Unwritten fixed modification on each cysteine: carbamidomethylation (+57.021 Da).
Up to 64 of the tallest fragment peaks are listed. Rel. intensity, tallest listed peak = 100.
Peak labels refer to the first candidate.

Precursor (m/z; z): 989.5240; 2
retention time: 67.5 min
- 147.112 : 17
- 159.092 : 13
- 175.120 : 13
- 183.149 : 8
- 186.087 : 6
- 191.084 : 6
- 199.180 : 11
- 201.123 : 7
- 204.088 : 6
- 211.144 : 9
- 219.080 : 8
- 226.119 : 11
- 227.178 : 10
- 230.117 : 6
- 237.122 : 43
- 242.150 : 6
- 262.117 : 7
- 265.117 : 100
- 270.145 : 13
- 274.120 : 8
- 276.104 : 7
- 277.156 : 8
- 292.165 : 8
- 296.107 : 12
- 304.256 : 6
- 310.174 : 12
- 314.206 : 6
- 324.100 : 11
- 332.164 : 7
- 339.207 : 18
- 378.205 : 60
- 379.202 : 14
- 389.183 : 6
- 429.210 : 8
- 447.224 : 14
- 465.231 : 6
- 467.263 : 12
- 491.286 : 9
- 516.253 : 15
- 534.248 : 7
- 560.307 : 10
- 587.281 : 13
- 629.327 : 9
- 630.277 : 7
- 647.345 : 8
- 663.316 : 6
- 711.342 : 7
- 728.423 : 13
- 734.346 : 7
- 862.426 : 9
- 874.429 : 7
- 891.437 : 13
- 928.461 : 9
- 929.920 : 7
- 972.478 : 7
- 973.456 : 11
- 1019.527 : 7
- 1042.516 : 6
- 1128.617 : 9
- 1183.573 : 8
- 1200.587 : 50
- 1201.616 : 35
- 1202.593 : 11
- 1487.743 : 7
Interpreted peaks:
310.174 → y2 +KY
587.281 → y4 +NY
734.346 → y5 +F
1200.587 → y10
1487.743 → y13 +SSI
265.117 → b2 +TY
378.205 → b3 +L
491.286 → b4 +I
292.165 → y2-H2O
1183.573 → y10-NH3
560.307 → b5-H2O
647.345 → b6-H2O
237.122 → a2
183.149 → IP-CO internal
186.087 → QG internal
201.123 → IS internal
211.144 → IP internal
242.150 → LQ internal
262.117 → FN internal
277.156 → YL internal
314.206 → LIS internal
Hits:
  TYLISSIPLQGAFNYKY - firm, 99%
Modified residues: none
Formula: C95H140N20O26
Monoisotopic mass: 1977.0248 Da
Error: +4.4 ppm
Bond coverage: 7 of 16
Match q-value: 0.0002
Source protein: Prolactin-inducible protein (PIP, P12273)
Location: 70-86
Organism: Homo sapiens
Precursor neutral mass: 1977.033 Da
Peptide ends: one end was not made by the enzyme
Stretches of unproven order: T1-Y2, S5-I7, P8-A12, N14-Y15, K16-Y17

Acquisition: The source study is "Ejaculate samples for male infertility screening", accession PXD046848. The sample comes from Homo sapiens. Digest: trypsin. Spectra from Q Exactive HF.